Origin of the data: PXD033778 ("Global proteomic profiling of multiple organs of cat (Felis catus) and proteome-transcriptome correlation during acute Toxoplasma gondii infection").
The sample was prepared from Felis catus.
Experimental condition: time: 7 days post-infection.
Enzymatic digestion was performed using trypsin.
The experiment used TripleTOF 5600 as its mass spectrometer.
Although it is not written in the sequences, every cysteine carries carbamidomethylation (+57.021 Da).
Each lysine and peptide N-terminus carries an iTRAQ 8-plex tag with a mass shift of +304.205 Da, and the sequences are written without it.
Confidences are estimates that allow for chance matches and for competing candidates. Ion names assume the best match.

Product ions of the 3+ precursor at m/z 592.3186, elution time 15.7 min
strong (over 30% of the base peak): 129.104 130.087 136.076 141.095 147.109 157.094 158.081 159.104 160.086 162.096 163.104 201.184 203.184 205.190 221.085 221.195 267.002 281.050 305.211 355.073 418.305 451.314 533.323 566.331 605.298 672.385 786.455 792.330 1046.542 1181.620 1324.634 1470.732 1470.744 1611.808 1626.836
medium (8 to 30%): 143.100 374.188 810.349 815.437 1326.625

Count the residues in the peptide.
Residues: 9.

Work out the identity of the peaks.
Imm-Y = 136.076; whole tag = 305.211; y1 = 451.314; b2 = 533.323; y2 = 566.331; b7^2 = 605.298; b3-17 = 672.385; b4-17 = 786.455; b6 = 1046.542; b8 = 1324.634

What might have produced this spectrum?
IDRNENYDK
Confidence: high